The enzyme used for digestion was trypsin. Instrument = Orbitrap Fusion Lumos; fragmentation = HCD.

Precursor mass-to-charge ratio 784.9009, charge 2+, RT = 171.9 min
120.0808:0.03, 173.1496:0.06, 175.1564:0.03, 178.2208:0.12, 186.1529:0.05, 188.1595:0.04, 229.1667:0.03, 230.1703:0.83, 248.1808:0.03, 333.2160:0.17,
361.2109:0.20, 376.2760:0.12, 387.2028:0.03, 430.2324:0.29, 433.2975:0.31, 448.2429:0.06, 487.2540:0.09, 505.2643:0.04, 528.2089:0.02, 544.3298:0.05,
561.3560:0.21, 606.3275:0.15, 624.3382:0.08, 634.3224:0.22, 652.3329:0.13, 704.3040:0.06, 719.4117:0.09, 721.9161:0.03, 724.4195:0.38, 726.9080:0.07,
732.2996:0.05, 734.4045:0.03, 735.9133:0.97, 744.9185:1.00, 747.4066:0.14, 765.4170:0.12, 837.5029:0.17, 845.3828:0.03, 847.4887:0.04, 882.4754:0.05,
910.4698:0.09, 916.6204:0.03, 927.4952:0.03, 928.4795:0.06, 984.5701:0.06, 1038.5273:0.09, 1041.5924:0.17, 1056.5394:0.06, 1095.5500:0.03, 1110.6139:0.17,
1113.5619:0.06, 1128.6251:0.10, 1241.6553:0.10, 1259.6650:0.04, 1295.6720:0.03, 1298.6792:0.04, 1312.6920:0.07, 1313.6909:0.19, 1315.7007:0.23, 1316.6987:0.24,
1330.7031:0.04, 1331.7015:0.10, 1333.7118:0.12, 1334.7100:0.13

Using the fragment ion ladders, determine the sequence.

Neutral precursor mass: 1567.787 Da, from m/z 784.9009 at charge 2+.

Here is the y series, read from the C-terminus and starting from water plus a proton (19.018):
y1 376.2760: +357.2582 = K(+229.16)
y2 433.2975: +57.0215 = G
y3 561.3560: +128.0585 = Q
y4 724.4195: +163.0635 = Y
y5 837.5029: +113.0834 = L/I
y6 984.5701: +147.0672 = F
y7 1041.5924: +57.0223 = G
What remains between the final y ion and the whole peptide (MH+)? 527.20 = a gap that this step does not resolve

b fragments, read from the N-terminus, starting with one proton (1.007):
b1 361.2109: +360.2036 = M with the terminal +229.16
b2 528.2089: +166.9980 = S(+79.97)
b4 732.2996: +204.0907 = a mass that would fit F + G
b5 845.3828: +113.0832 = L/I

Peptide match [+229.1629]-MS[+79.9663]GFIYQGK[+229.1629]; calc. mass 1567.788 Da. Telling L from I takes more than these masses.

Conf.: 0.99
Annotated peaks: y(1) at 376.28; y(2) at 433.30; y(3) at 561.36; y(4) at 724.42; y(5) at 837.50; y(6) at 984.57; y(7) at 1041.59; b(1) at 361.21; b(2) at 528.21; b(4) at 732.30; b(5) at 845.38; y(3)-NH3 at 544.33; y(8)-H3PO4 at 1110.61; b(2)-H3PO4 at 430.23; b(3)-H3PO4 at 487.25; b(4)-H3PO4 at 634.32; b(5)-H3PO4 at 747.41; b(6)-H3PO4 at 910.47; b(7)-H3PO4 at 1038.53; b(8)-H3PO4 at 1095.55; a(1) at 333.22; a(4) at 704.30; p-H3PO4 2+ at 735.91; imm. F at 120.08; whole tag at 230.17